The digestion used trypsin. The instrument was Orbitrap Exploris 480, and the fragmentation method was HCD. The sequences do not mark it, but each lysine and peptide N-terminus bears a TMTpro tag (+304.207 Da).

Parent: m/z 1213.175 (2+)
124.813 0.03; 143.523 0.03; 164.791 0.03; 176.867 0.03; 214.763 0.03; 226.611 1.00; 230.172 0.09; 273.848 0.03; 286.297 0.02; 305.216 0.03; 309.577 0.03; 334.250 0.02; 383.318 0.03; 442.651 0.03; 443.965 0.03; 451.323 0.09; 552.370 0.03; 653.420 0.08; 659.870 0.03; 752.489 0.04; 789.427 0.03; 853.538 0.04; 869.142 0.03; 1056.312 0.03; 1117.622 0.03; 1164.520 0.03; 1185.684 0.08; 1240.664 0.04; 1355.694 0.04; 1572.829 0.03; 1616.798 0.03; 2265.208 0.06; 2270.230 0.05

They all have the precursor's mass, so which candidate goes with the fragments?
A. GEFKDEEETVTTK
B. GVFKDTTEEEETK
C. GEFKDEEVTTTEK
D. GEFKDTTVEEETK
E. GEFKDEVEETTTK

A; GEFKDEEETVTTK. Per candidate, the matched b and y ions number 9 for A, 2 for B, 4 for C, 5 for D and 6 for E.

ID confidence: very strong
Ion assignments: 451.32 y1, 653.42 y3, 1185.68 b5, 1240.66 y8, 853.54 y5, 1355.69 y9, 752.49 y4, 1572.83 b8, 305.22 tag ion, 552.37 y2